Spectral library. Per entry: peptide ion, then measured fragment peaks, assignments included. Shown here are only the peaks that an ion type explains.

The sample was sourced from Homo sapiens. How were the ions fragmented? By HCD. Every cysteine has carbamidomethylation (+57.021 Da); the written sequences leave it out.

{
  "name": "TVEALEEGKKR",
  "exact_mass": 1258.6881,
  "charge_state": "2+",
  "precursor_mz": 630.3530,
  "ions": [[173.128,100,"a2"],[1059.575,62,"y9"],[746.413,42,"y6"],[201.123,41,"b2"],[930.532,34,"y8"],[859.496,28,"y7"],[175.118,27,"y1"],[617.371,25,"y5"],[488.328,23,"y4"],[330.165,17,"b3"],[401.201,11,"b4"],[1041.566,8,"y9-18"],[201.086,6,"int(EA)"],[243.133,5,"int(LE)"],[229.117,5,"int(VE)"],[303.212,5,"y2"],[183.112,5,"b2-18"],[300.154,5,"int(VEA)"],[186.123,4,"int(GK)"]]
}
Certainty: 99%